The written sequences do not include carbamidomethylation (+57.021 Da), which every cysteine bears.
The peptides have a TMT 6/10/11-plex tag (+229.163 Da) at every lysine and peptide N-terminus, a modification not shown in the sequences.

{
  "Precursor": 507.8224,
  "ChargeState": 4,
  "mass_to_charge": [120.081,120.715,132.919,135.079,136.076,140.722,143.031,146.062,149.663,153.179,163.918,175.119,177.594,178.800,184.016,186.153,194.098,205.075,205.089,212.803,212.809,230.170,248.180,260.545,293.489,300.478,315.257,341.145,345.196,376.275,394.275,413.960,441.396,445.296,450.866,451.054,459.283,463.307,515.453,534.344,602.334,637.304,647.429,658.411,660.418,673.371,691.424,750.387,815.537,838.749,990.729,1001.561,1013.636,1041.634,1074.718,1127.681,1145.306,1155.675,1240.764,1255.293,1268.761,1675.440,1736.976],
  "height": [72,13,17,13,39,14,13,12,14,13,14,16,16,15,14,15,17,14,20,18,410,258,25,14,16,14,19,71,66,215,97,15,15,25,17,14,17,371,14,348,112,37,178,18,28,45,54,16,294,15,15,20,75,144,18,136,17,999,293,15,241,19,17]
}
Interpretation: DLKPENLLLASK (confident, 99%)
Calculated monoisotopic mass: 2027.2599 Da
Error: +0.3 ppm
Matched intensity: 72%
Stretches of unproven order: L2-K3, P4-E5
Fragment annotation: 376.275 = y1; 463.307 = y2; 534.344 = y3; 647.429 = y4; 345.196 = b1; 815.537 = b3; 1041.634 = b5; 1155.675 = b6; 1268.761 = b7; 691.424 = b8^2; 445.296 = y2-H2O; 1013.636 = a5; 1127.681 = a6; 1240.764 = a7; 341.145 = internal PEN; 230.170 = whole tag

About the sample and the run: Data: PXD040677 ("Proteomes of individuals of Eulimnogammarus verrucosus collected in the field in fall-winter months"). Recorded for this sample: organism: Eulimnogammarus verrucosus; material: whole body; setting: lake littoral, field collected. Digested with trypsin. These spectra were measured on Q Exactive HF. Note that fragments of known charge are reported as if singly charged.